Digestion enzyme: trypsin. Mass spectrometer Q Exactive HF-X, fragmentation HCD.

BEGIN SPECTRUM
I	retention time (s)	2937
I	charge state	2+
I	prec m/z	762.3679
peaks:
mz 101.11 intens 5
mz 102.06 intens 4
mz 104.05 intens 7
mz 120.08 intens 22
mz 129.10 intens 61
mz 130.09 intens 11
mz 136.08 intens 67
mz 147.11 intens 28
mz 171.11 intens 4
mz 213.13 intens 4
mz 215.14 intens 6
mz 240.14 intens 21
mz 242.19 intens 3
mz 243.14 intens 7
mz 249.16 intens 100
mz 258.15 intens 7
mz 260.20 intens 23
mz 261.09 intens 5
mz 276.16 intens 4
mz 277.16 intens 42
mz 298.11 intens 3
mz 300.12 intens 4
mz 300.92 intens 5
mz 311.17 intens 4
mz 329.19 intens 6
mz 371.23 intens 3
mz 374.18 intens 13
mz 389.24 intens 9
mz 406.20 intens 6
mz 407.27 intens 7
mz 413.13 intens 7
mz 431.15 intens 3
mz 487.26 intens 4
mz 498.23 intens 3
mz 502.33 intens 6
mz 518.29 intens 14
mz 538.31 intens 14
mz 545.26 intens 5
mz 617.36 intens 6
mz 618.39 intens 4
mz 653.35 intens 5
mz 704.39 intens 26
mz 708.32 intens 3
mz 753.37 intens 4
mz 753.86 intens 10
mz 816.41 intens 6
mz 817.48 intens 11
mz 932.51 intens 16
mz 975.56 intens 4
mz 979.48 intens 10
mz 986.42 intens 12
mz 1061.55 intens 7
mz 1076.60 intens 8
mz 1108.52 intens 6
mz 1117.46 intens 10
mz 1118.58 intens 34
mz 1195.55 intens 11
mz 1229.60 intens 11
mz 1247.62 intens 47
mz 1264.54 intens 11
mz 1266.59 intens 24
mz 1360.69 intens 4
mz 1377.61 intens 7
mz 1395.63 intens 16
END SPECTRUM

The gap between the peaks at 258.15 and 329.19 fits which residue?
Between the peaks lies a gap of 71.04, matching alanine (A), for which the residue mass is 71.04.

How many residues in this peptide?
12 amino acid residues.

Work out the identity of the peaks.
101.11 (a1) | 102.06 (immonium E) | 104.05 (immonium M) | 120.08 (immonium F) | 129.10 (y1-18) | 130.09 (y1-17) | 136.08 (immonium Y) | 147.11 (y1) | 240.14 (b2-18) | 242.19 (y2-18) | 258.15 (b2) | 260.20 (y2) | 311.17 (b3-18) | 329.19 (b3) | 407.27 (y3) | 538.31 (y4) | 545.26 (b5) | 653.35 (y5) | 753.37 (precursor-18(2+)) | 753.86 (precursor-17(2+)) | 816.41 (y6) | 979.48 (y7) | 986.42 (b8) | 1108.52 (y8) | 1117.46 (b9) | 1195.55 (y9) | 1264.54 (b10) | 1266.59 (y10) | 1377.61 (b11) | 1395.63 (y11)

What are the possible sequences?
KEASEYYDMFLK
Probability correct: 99%
Likely also present: YLEGEDISVEELK (2+), giving 277.16 (b2) | 389.24 (y3) | 406.20 (b3) | 518.29 (y4) | 617.36 (y5) | 704.39 (y6) | 817.48 (y7) | 932.51 (y8) | 1061.55 (y9) | 1118.58 (y10) | 1247.62 (y11)